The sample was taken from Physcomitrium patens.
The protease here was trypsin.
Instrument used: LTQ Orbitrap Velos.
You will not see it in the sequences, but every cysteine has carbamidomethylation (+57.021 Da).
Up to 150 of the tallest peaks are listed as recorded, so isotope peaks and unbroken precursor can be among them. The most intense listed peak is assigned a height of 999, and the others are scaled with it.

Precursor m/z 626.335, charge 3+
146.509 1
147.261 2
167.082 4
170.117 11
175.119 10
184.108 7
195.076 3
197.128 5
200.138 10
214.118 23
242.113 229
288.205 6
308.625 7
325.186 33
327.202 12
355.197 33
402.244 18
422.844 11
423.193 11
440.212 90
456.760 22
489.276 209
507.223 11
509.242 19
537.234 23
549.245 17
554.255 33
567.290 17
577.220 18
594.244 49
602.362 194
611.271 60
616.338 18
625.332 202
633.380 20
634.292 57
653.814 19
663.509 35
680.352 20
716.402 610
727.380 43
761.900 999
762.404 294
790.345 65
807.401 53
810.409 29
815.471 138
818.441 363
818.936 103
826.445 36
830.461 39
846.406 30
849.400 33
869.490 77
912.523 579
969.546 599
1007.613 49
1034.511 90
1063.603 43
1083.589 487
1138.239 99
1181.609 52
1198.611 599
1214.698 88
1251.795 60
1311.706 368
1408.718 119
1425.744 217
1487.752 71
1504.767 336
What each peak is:
175.119	y1
288.205	y2
402.244	y3
489.276	y4
602.362	y5
716.402	y6
815.471	y7
912.523	y8
969.546	y9
1083.589	y10
1198.611	y11
1311.706	y12
1425.744	y13
761.900	y14++
818.441	y15++
242.113	b2
355.197	b3
1408.718	y13-NH3
214.118	a2
327.202	a3
197.128	internal PV
325.186	internal LPN
440.212	internal PNLD
554.255	internal PNLDN
625.332	internal PVNLSN
762.404	y14++ 13C
818.936	y15++ 13C
Candidates:
1. (ac)-AQLPNLDNGPVNLSNLR	0.99
Formula: C80H133N25O27 | Bond coverage: 15 of 16 | Protein: SM/Sec1-family protein (LOC112294845, A0A2K1J2T9) | Location: 2-18 | Neutral mass: 1875.983 Da | Residues whose order the peaks leave open: A1-Q2